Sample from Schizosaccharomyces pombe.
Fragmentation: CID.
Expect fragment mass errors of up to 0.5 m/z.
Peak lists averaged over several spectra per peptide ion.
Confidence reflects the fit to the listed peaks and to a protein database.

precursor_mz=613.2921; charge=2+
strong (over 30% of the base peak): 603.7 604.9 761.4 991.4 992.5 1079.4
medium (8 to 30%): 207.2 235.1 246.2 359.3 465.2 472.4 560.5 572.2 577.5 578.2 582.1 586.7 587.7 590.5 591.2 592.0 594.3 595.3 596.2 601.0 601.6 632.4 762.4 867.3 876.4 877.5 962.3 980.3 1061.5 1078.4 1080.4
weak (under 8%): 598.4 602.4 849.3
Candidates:
#1 FSDDEC(cam)ILVK | 99%
Modified residues: carbamidomethylation on C6
Chemical formula: C53H84N12O19S
Monoisotopic mass: 1224.5696 Da
Matched intensity: 57%
Bond coverage: 9 of 9
From protein: T-complex protein 1 subunit alpha (cct1, O94501)
Position in protein: 361-370
Taxon: Schizosaccharomyces pombe
Fragment matches: a2 = 207.2, b2 = 235.1, y2 = 246.2, y3 = 359.3, b4 = 465.2, y4 = 472.4, b5 = 594.3, y5 = 632.4, y6 = 761.4, y6 M+1 = 762.4, b7-H2O = 849.3, b7 = 867.3, y7 = 876.4, y7 M+1 = 877.5, b8-H2O = 962.3, b8 = 980.3, y8 = 991.4, y8 M+1 = 992.5, b9-H2O or y9-NH3 = 1061.5, y9 = 1078.4, b9 = 1079.4, b9 M+1 = 1080.4